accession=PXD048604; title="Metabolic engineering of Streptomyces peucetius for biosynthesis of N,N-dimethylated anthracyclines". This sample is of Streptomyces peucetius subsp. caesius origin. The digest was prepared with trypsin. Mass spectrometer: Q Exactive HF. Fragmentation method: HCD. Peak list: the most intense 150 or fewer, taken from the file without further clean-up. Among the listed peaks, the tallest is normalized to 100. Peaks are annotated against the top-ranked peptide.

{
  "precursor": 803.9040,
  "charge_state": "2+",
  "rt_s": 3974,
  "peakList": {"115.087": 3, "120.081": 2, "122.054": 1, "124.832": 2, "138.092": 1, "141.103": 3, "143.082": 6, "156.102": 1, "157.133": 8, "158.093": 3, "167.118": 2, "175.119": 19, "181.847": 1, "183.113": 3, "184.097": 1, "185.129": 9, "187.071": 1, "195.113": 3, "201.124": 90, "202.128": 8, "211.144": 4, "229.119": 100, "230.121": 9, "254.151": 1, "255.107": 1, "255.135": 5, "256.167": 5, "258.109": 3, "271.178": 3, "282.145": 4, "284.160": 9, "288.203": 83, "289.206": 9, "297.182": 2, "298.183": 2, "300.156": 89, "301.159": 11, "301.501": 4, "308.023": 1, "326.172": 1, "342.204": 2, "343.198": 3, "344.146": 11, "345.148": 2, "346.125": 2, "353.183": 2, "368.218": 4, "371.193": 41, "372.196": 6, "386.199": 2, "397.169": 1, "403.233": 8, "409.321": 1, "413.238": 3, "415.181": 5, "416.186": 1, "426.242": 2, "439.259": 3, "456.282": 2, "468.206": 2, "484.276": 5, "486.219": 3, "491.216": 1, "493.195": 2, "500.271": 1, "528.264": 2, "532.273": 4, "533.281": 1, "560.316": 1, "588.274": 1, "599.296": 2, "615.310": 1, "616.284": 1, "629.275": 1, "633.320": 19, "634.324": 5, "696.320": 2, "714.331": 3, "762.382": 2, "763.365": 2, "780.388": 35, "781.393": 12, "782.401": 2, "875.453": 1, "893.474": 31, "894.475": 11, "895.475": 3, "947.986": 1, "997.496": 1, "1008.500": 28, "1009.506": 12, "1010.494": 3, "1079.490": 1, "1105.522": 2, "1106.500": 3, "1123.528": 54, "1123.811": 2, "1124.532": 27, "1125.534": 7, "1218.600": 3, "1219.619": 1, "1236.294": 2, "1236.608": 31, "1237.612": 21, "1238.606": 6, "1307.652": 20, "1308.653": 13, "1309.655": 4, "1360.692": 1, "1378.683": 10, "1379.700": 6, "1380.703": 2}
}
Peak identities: 175.119 (y1) | 288.203 (y2) | 403.233 (y3) | 532.273 (y4) | 633.320 (y5) | 780.388 (y6) | 893.474 (y7) | 1008.500 (y8) | 1123.528 (y9) | 1236.608 (y10) | 1307.652 (y11) | 1378.683 (y12) | 229.119 (b2) | 300.156 (b3) | 371.193 (b4) | 484.276 (b5) | 714.331 (b7) | 158.093 (y1-NH3) | 271.178 (y2-NH3) | 615.310 (y5-H2O) | 762.382 (y6-H2O) | 763.365 (y6-NH3) | 1105.522 (y9-H2O) | 1106.500 (y9-NH3) | 1218.600 (y10-H2O) | 282.145 (b3-H2O) | 353.183 (b4-H2O) | 696.320 (b7-H2O) | 201.124 (a2) | 343.198 (a4) | 456.282 (a5) | 115.087 (int AA-CO) | 143.082 (int AA) | 157.133 (int LA-CO) | 185.129 (int LA) | 256.167 (int LAA) | 344.146 (int LDD) | 346.125 (int TED) | 415.181 (int ALDD) | 491.216 (int DDLF) | 493.195 (int FTED) | 120.081 (F immonium) | 202.128 (a2 13C) | 230.121 (b2 13C) | 289.206 (y2 13C) | 301.159 (b3 13C) | 345.148 (int LDD 13C) | 372.196 (b4 13C) | 416.186 (int ALDD 13C) | 533.281 (y4 13C) | 634.324 (y5 13C) | 781.393 (y6 13C) | 782.401 (y6 13C2) | 894.475 (y7 13C) | 895.475 (y7 13C2) | 1009.506 (y8 13C) | 1124.532 (y9 13C) | 1125.534 (y9 13C2) | 1237.612 (y10 13C) | 1238.606 (y10 13C2) | 1308.653 (y11 13C) | 1309.655 (y11 13C2)
Sequences that fit:
* DLAALDDLFTEDIR (prob. 99%)
Mods: none
Molecular formula: C70H111N17O26
Error: +3.0 ppm
Matched intensity: 89%
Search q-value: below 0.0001